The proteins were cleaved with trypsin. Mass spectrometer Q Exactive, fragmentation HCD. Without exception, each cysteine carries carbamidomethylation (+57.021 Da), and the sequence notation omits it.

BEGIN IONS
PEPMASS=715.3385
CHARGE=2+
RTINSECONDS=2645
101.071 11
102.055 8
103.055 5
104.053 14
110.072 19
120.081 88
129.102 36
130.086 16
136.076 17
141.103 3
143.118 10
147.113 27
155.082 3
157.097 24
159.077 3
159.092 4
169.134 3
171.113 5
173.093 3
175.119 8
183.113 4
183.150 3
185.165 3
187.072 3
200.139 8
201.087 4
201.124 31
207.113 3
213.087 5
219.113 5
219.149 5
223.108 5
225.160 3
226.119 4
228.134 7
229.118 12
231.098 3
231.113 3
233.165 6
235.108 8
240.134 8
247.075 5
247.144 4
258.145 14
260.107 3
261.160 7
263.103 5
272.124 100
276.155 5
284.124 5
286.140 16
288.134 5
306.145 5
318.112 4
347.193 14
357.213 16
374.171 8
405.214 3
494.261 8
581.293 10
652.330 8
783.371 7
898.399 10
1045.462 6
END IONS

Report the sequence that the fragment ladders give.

Precursor neutral mass is 1428.662 Da (m/z 715.3385, charge state 2+).

y ladder, read from the C-terminal end, beginning with water plus a proton (19.018):
y1 147.113: +128.095 = K
y2 276.155: +129.042 = E
y3 347.193: +71.038 = A
y4 494.261: +147.068 = F
y5 581.293: +87.032 = S
y6 652.330: +71.037 = A
y7 783.371: +131.041 = M
y8 898.399: +115.028 = D
y9 1045.462: +147.063 = F
Delta mass, final y ion to intact peptide (MH+): 384.21 = residues not identified by this step

b series read N-terminus first; origin at a proton (1.007):
b 157.097: +156.090 = possibly R, or G + V (order not shown)
b 272.124: +115.027 = D

Between the cleavages of b 272.124 and y 1045.462, by the precursor mass: 113.09 = L/I

So far the sequence reads <156.090>DLFDMASFAEK, with masses in place of the unread parts. L = Leu or Ile.

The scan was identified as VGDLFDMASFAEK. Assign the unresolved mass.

- VG: calculated 156.090, observed 156.090
Total: 1428.660 Da calculated, 1428.662 Da from the precursor.

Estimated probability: 0.99
Ions assigned:
* 102.055 = imm(E)
* 104.053 = imm(M)
* 120.081 = imm(F)
* 129.102 = a2
* 130.086 = y1-17
* 147.113 = y1
* 157.097 = b2
* 159.077 = internal AS
* 173.093 = internal AE-28
* 201.087 = internal AE
* 201.124 = internal DL-28
* 207.113 = internal SF-28
* 219.113 = internal FA
* 229.118 = internal DL
* 233.165 = internal LF-28
* 235.108 = internal SF
* 247.075 = internal DM
* 258.145 = y2-18
* 261.160 = internal LF
* 263.103 = internal FD
* 272.124 = b3
* 276.155 = y2
* 286.140 = internal GDL
* 288.134 = internal ASF-18
* 306.145 = internal ASF
* 318.112 = internal DMA
* 347.193 = y3
* 494.261 = y4
* 581.293 = y5
* 652.330 = y6
* 783.371 = y7
* 898.399 = y8
* 1045.462 = y9